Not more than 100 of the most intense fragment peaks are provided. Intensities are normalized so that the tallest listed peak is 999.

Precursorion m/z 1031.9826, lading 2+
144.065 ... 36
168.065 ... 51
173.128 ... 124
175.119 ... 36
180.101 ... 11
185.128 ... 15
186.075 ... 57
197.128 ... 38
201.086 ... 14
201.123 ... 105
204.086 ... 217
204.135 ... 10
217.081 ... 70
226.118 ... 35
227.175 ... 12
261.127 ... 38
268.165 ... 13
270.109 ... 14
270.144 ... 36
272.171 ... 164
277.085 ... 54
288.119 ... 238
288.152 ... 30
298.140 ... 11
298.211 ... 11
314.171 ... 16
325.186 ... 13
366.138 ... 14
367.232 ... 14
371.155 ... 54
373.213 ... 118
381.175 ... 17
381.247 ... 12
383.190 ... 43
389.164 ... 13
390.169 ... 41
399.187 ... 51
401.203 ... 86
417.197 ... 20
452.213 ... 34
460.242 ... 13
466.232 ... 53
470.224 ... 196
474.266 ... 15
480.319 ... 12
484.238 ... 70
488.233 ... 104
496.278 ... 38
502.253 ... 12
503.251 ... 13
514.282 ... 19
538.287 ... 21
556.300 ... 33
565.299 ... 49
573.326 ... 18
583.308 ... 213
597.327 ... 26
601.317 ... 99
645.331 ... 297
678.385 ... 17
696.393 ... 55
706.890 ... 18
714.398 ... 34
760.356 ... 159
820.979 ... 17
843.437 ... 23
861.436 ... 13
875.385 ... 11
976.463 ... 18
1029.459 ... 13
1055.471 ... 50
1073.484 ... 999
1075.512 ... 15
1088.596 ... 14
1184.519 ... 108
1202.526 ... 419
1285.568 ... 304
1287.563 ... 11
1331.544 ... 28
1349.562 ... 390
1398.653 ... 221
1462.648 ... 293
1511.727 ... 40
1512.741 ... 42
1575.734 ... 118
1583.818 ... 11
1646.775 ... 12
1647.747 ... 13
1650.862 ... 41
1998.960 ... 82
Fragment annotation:
175.119	y1
272.171	y2
474.266	y4
645.331	y6
760.356	y7
875.385	y8
1073.484	y10
1202.526	y11
1349.562	y12
1462.648	y13
1575.734	y14
1646.775	y15
201.123	b2
288.152	b3
417.197	b4
488.233	b5
601.317	b6
714.398	b7
861.436	b8
1055.471	y10-H2O
1184.519	y11-H2O
1285.568	y12-CH4SO
1331.544	y12-H2O
1398.653	y13-CH4SO
1511.727	y14-CH4SO
270.144	b3-H2O
399.187	b4-H2O
470.224	b5-H2O
583.308	b6-H2O
696.393	b7-H2O
173.128	a2
460.242	a5
573.326	a6
185.128	internal AL
201.086	internal EA
217.081	internal SE
227.175	internal LL
261.127	internal LM[+15.9949]
270.109	internal SEA-H2O
277.085	internal M[+15.9949]E
288.119	internal SEA
298.211	internal ALL
314.171	internal EAL
390.169	internal LM[+15.9949]E
401.203	internal SEAL
503.251	internal LLM[+15.9949]E
1512.741	y14-CH4SO 13C
Assignment: TVSEALLM[+15.9949]EPTDDGNTTPR
Probability correct: 99%
PTMs: oxidation on M8 | Elemental formula: C84H139N23O35S | Calculated mass: 2061.9525 Da | Intensity explained: 79% | Cleavages seen: 14 of 18 | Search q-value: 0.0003 | Source protein: SPARC-like protein 1 (SPARCL1, Q14515) | Species: Homo sapiens

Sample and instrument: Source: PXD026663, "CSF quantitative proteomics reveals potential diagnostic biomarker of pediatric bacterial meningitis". Source species: Homo sapiens. The sample was digested using trypsin. The data come from Q Exactive. Where isotope peaks gave a fragment's charge, it was converted to its singly charged m/z.